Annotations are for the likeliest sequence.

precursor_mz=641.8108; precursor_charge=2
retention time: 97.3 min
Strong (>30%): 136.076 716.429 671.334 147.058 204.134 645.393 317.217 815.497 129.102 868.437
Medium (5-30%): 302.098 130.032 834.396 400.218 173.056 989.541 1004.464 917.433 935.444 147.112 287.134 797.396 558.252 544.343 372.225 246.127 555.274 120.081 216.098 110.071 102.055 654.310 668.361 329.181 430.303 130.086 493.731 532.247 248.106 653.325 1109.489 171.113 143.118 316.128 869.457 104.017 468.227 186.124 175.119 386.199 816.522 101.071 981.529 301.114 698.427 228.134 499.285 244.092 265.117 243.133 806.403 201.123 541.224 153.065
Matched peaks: 147.112 [y1], 555.274 [y5], 668.361 [y6], 797.396 [y7], 868.437 [y8], 981.529 [y9], 173.056 [b2], 302.098 [b3], 129.102 [y1-H2O], 130.086 [y1-NH3], 102.055 [E immonium], 120.081 [F immonium]
Peptide matches: {"GDELAELSSSFK": 0.99}
Modifications: none; Formula: C55H87N13O22; Matched intensity: 18%; Bond coverage: 7 of 11; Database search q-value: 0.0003

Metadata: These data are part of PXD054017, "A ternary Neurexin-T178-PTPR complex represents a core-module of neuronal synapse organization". The study covers Mus musculus and Rattus norvegicus. Sample details: material: brain membrane fraction; treatment: none (input membranes); method: Q Exactive HF-X, HCD top25. The peptides result from digestion with trypsin. Ion dissociation was performed by HCD.